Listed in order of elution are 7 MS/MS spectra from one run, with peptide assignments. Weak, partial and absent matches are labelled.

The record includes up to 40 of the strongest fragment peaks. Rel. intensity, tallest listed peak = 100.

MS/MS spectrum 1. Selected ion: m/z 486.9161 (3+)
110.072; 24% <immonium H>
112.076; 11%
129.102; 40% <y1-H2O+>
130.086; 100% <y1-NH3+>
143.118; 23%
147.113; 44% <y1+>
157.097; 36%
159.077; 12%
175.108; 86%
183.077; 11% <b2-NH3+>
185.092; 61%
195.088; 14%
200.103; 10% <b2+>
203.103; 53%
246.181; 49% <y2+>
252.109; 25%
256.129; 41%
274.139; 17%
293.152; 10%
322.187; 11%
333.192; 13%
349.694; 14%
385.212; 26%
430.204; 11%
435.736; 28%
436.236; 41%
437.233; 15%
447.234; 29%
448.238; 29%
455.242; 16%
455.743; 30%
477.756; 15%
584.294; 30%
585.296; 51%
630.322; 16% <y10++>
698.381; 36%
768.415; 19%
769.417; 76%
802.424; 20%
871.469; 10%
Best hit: AQGHFEK(+114.04)SVDVK
Probability correct: 70%
Lower-ranked matches: nothing close

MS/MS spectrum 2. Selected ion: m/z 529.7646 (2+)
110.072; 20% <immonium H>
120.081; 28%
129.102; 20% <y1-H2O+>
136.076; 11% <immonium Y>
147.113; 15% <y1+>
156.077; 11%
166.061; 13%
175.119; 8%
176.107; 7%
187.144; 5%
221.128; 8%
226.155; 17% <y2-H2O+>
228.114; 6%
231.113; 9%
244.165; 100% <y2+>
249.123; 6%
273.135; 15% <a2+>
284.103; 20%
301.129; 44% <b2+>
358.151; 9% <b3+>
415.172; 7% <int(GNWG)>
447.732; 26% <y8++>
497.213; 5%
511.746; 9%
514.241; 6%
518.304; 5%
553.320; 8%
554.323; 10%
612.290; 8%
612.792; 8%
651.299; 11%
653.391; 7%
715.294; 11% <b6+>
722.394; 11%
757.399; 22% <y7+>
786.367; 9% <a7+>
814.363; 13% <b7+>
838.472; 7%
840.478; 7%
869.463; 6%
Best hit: YHGNWGVPK at M+1
Probability correct: 99%
Lower-ranked matches: nothing close
Explained intensity: 60%
Backbone bonds with an ion: 6 of 8
Species: Phaffia rhodozyma

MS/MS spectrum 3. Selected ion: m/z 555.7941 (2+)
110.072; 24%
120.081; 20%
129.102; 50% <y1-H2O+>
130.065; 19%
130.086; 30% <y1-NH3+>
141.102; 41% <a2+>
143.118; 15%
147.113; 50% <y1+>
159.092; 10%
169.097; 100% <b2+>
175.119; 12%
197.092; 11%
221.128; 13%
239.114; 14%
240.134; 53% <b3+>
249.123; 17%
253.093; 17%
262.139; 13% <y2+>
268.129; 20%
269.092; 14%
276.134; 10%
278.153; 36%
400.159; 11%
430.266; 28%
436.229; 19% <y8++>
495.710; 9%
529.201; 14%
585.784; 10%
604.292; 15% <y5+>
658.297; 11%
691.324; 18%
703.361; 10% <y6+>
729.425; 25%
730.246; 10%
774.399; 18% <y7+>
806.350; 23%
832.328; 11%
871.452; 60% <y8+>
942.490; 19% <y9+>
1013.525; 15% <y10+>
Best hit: PAAPAVNLDDK
Probability correct: 99%
Lower-ranked matches: nothing close
Explained intensity: 54%
Backbone bonds with an ion: 8 of 10
Species: Phaffia rhodozyma

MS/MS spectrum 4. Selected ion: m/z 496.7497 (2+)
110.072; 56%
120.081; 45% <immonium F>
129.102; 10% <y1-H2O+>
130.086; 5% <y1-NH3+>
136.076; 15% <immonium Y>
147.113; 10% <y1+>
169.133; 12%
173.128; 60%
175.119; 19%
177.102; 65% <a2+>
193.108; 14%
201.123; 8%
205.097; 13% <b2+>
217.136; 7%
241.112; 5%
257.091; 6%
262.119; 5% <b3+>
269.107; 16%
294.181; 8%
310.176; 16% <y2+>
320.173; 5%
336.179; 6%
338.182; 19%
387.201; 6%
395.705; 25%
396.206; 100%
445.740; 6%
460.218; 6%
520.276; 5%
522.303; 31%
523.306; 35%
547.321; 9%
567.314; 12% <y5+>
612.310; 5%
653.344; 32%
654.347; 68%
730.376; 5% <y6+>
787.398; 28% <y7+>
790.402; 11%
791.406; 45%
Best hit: GFGYGTVYK at M+1
Probability correct: 85%
Lower-ranked matches: nothing close
Explained intensity: 27%
Backbone bonds with an ion: 5 of 8
Species: Phaffia rhodozyma

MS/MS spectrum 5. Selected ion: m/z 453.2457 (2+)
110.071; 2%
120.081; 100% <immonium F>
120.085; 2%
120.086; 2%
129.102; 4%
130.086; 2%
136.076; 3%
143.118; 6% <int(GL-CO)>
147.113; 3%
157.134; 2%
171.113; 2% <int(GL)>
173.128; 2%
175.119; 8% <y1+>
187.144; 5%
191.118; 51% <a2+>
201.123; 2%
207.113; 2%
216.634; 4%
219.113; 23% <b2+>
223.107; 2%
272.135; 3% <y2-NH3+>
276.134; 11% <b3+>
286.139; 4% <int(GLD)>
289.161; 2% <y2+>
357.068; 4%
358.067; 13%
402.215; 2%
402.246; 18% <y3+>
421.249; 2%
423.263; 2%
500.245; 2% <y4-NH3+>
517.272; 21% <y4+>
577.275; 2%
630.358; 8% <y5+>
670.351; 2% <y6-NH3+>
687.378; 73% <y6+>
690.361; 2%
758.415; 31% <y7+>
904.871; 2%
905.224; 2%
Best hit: FAGLDLNR
Probability correct: 99%
Lower-ranked matches: nothing close
Explained intensity: 85%
Backbone bonds with an ion: 7 of 7
Species: Phaffia rhodozyma
Specificity: one end was not made by the enzyme

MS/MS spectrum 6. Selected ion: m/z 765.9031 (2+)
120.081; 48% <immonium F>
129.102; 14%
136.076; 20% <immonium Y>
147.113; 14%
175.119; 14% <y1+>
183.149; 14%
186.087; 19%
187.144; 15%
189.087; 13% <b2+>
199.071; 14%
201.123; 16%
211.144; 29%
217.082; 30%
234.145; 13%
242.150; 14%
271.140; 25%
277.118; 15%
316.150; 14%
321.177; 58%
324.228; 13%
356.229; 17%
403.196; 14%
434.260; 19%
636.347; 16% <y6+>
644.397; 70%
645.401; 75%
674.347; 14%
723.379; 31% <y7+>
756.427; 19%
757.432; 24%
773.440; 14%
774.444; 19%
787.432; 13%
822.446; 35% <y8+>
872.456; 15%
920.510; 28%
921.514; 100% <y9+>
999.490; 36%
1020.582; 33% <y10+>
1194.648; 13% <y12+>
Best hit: TSFSSVVVSGAAYVR at M+1
Probability correct: 99%
Lower-ranked matches: nothing close
Explained intensity: 32%
Backbone bonds with an ion: 8 of 14
Species: Phaffia rhodozyma

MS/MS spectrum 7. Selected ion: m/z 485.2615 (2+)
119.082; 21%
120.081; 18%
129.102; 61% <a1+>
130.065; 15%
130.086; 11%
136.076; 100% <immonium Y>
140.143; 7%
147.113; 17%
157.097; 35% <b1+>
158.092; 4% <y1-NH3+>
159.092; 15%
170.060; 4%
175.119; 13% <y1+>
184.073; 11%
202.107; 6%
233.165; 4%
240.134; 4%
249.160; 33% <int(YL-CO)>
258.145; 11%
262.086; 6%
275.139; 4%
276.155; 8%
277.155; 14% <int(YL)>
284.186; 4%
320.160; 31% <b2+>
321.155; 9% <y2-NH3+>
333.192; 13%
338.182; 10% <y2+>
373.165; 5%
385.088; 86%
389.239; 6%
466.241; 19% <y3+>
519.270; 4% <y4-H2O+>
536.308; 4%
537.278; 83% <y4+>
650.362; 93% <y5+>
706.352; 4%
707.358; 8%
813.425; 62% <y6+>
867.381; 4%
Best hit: (+43.01)-LYLAQYR
Probability correct: 90%
Lower-ranked matches: nothing close
Explained intensity: 66%
Backbone bonds with an ion: 6 of 6
Species: Phaffia rhodozyma

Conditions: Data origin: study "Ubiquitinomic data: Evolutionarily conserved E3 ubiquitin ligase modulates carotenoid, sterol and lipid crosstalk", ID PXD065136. The sample derives from Phaffia rhodozyma. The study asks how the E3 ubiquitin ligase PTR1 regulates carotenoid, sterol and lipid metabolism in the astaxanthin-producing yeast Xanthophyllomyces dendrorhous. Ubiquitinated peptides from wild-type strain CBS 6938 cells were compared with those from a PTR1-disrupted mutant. Proteins were extracted from 12 h cultures in urea buffer, alkylated with iodoacetamide, digested with trypsin and desalted on C18. K-ε-GG peptides were enriched by antibody. Analysis used nanoLC C18 on a Q Exactive HF-X in positive mode, DDA top20 with HCD. Recorded for this sample: strain: CBS 6938; genotype: wild type; material: cells; time: 12 h culture; extract: K-ε-GG ubiquitin remnant peptide enrichment. Peptides were generated by digestion with trypsin. Fragment spectra were generated by HCD and measured on Q Exactive HF-X.